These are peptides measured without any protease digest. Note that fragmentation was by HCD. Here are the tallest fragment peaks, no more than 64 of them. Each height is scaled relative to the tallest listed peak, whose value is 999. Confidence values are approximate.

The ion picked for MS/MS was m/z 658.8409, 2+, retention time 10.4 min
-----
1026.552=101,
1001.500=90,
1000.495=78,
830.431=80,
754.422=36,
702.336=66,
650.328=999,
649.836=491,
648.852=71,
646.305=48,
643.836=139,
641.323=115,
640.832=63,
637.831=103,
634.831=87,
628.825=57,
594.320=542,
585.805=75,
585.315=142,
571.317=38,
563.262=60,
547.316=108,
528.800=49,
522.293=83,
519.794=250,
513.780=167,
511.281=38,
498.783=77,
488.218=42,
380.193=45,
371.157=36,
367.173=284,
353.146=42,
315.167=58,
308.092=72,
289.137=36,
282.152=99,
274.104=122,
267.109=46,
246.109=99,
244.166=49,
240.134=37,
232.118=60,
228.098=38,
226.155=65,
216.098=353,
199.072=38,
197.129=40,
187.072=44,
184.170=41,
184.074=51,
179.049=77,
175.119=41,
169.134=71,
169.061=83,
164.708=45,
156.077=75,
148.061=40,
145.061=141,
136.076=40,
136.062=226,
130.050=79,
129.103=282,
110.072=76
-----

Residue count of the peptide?
Residues: 11.

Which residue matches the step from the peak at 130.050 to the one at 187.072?
The spacing of 57.022 matches glycine (G), whose residue mass is 57.021.

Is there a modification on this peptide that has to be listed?
Yes (acetylation on the N-terminus).

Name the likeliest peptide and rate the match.
  [Acetyl]-SGSPVKRQRME (prob. 0.99)

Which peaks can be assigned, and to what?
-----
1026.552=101 y8-NH3,
1001.500=90 n/a,
1000.495=78 n/a,
830.431=80 y6-NH3,
754.422=36 b7,
702.336=66 y5-NH3,
650.328=999 precursor-NH3^2+,
649.836=491 precursor-H2O^2+,
648.852=71 n/a,
646.305=48 n/a,
643.836=139 n/a,
641.323=115 n/a,
640.832=63 n/a,
637.831=103 n/a,
634.831=87 n/a,
628.825=57 n/a,
594.320=542 y10^2+,
585.805=75 y10-NH3^2+,
585.315=142 b10^2+,
571.317=38 n/a,
563.262=60 y4,
547.316=108 n/a,
528.800=49 n/a,
522.293=83 y8^2+,
519.794=250 b9^2+,
513.780=167 y8-NH3^2+,
511.281=38 b9-NH3^2+,
498.783=77 n/a,
488.218=42 n/a,
380.193=45 n/a,
371.157=36 b4,
367.173=284 n/a,
353.146=42 b4-H2O,
315.167=58 n/a,
308.092=72 n/a,
289.137=36 n/a,
282.152=99 n/a,
274.104=122 b3,
267.109=46 n/a,
246.109=99 a3,
244.166=49 n/a,
240.134=37 n/a,
232.118=60 n/a,
228.098=38 n/a,
226.155=65 n/a,
216.098=353 n/a,
199.072=38 n/a,
197.129=40 int PV,
187.072=44 b2,
184.170=41 n/a,
184.074=51 n/a,
179.049=77 n/a,
175.119=41 n/a,
169.134=71 int PV-CO,
169.061=83 b2-H2O,
164.708=45 n/a,
156.077=75 n/a,
148.061=40 y1,
145.061=141 int GS,
136.076=40 n/a,
136.062=226 n/a,
130.050=79 b1,
129.103=282 n/a,
110.072=76 n/a
-----